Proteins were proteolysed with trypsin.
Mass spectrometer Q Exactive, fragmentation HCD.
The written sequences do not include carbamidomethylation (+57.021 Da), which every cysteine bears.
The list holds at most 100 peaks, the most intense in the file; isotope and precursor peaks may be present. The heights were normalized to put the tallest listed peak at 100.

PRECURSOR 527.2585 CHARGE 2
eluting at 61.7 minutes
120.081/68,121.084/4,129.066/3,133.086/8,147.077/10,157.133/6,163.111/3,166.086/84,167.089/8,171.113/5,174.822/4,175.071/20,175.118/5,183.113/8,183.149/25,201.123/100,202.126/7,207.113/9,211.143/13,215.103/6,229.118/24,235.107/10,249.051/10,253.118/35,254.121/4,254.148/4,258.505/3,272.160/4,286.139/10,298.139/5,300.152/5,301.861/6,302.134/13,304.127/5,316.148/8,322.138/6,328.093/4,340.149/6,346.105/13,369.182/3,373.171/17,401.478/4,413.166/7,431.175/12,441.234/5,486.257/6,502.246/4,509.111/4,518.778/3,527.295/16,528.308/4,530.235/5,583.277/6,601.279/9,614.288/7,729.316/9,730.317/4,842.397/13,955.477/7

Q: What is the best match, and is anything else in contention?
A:
1) DLSDVALSSF (0.99)

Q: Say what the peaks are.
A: 166.09: y1 | 253.12: y2 | 340.15: y3 | 229.12: b2 | 316.15: b3 | 431.18: b4 | 530.24: b5 | 601.28: b6 | 235.11: y2-H2O | 322.14: y3-H2O | 298.14: b3-H2O | 413.17: b4-H2O | 583.28: b6-H2O | 201.12: a2 | 502.25: a5 | 147.08: internal-SS-CO | 171.11: internal-VA | 175.07: internal-SS | 215.10: internal-DV | 254.15: internal-ALS-H2O | 272.16: internal-ALS | 286.14: internal-DVA | 302.13: internal-SDV | 373.17: internal-SDVA | 120.08: immonium F | 121.08: immonium F iso1 | 167.09: y1 iso1 | 202.13: a2 iso1 | 254.12: y2 iso1